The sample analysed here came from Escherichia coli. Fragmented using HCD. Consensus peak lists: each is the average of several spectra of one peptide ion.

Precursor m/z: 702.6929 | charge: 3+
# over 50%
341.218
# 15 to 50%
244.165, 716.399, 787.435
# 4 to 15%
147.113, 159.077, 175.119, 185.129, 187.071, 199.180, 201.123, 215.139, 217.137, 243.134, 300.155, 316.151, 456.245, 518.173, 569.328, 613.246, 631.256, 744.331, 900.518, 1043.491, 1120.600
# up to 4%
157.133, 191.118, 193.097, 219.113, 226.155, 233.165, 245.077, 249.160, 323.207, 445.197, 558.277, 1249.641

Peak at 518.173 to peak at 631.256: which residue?
The distance between the peaks is 113.083, which fits the residue mass of leucine or isoleucine (L/I), 113.084.

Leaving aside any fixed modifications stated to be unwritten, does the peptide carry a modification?
None to report.

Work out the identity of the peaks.
y_1 +K = 147.113; y_2 +P = 244.165; y_3 +P = 341.218; y_4 +D = 456.245; y_5 +L = 569.328; y_6 +F = 716.399; y_7 +A = 787.435; y_8 +I = 900.518; y_10 +GY = 1120.600; y_11 +E = 1249.641; b_2 +AD = 187.071; b_5 +ESD = 518.173; b_6 +L = 631.256; b_10 = 1043.491; y_2-18 = 226.155; y_3-18 = 323.207; b_6-18 = 613.246; a_2 = 159.077; int. IA-28 = 157.133; int. IA = 185.129; int. AF-28 = 191.118; int. LE-28 = 215.139; int. AF = 219.113; int. LE = 243.134; int. DE = 245.077; int. LEG = 300.155; int. SDL = 316.151; int. ESDL = 445.197

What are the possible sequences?
ADESDLILEGYIAFLDPPK - 99%

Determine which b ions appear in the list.
b2, b5, b6 and b10.

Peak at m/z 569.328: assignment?
The signal at m/z 569.328 is annotated y_5: the last 5 residues (LDPPK), charge 1+.

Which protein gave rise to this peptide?
Magnesium-transporting ATPase, P-type 1 (mgtA, P0ABB8), residues 530 to 548.

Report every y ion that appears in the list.
y1, y2, y3, y4, y5, y6, y7, y8, y10 and y11.